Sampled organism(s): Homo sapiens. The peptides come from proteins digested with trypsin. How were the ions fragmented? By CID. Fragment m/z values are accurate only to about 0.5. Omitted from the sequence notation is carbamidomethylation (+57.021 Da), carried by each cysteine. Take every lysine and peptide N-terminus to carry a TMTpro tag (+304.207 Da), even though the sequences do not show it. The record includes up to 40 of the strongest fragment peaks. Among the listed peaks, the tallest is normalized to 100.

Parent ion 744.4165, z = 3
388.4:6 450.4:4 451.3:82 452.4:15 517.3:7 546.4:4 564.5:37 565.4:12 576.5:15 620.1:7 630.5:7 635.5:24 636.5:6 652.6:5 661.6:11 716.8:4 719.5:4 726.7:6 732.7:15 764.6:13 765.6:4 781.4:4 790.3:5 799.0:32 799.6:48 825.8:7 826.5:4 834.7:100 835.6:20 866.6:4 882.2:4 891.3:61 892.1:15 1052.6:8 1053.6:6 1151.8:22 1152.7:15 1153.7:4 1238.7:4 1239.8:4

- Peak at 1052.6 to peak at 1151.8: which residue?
  Peak-to-peak difference 99.2; matches valine (V), residue mass 99.1.

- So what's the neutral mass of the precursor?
  2230.228 Da, calculated as (m/z − 1.00728) × 3.

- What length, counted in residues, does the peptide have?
  Its length is 14 residues.

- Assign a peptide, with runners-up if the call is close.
    WLDFGEVSTQEALK: almost certain, 99%

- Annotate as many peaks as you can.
  451.3  y1
564.5  y2
635.5  y3
764.6  y4
719.5  b3
866.6  b4
1052.6  b6
1151.8  b7
1238.7  b8
620.1  b8^2
799.0  b11^2
834.7  b12^2
891.3  b13^2
546.4  y2-H2O
661.6  b9-H2O^2
882.2  b13-H2O^2
576.5  b7^2 or a2
452.4  y1 iso1
565.4  y2 iso1
636.5  y3 iso1
765.6  y4 iso1
1053.6  b6 iso1
1152.7  b7 iso1

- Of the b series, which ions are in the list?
  b3, b4, b6, b7, b8, b11, b12 and b13.

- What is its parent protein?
  Abasic site processing protein HMCES (HMCES, Q96FZ2), residues 226 to 239.